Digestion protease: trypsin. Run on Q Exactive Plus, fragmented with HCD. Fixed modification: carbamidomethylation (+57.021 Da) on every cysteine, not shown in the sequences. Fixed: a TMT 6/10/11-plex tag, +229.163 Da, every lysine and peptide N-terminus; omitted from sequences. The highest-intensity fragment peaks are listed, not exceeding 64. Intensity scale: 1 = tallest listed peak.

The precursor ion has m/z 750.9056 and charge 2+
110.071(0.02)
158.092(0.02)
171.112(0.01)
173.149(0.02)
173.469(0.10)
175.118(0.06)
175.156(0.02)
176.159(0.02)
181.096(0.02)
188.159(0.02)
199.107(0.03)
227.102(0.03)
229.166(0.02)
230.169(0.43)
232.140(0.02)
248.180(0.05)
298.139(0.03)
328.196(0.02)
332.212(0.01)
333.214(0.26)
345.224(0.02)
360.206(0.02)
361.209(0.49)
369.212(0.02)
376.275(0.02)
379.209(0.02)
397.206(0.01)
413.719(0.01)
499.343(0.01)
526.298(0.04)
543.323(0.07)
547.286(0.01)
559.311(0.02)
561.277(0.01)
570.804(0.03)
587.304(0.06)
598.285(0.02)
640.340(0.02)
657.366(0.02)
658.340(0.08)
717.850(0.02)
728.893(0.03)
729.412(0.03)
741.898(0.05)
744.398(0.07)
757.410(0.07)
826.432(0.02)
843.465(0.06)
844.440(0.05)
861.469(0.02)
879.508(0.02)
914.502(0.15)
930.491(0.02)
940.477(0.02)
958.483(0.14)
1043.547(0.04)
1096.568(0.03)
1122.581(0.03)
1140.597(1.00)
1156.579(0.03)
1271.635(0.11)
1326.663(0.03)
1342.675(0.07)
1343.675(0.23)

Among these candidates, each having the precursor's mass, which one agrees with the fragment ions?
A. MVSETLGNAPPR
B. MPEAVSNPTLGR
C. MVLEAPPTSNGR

Pick B, MPEAVSNPTLGR. Ion types: b and y; matched: 4 for A, 18 for B and 5 for C.

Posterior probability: 99%
Matched peaks:
ion	m/z
y11	1140.60
b1	361.21
whole tag	230.17
a1	333.21
y9	914.50
b7	958.48
b4	658.34
b5	757.41
y7	744.40
y5	543.32
y1	175.12
b3	587.30
y8	843.47
prec-H2O++	741.90
b6	844.44
y10	1043.55
y5-NH3	526.30
y11-H2O	1122.58
internal PE	227.10
a5	729.41
internal PEA	298.14
b9	1156.58
internal PT	199.11
y11++	570.80
b7-H2O	940.48
internal PT-H2O	181.10
y6	657.37
b6-H2O	826.43
a7	930.49
internal PEAVSN	598.29
y3	345.22
y2	232.14
y3-NH3	328.20
y1-NH3	158.09
internal PTLG	369.21
a3	559.31
internal PEAV	397.21
y8-NH3++	413.72
internal AV	171.11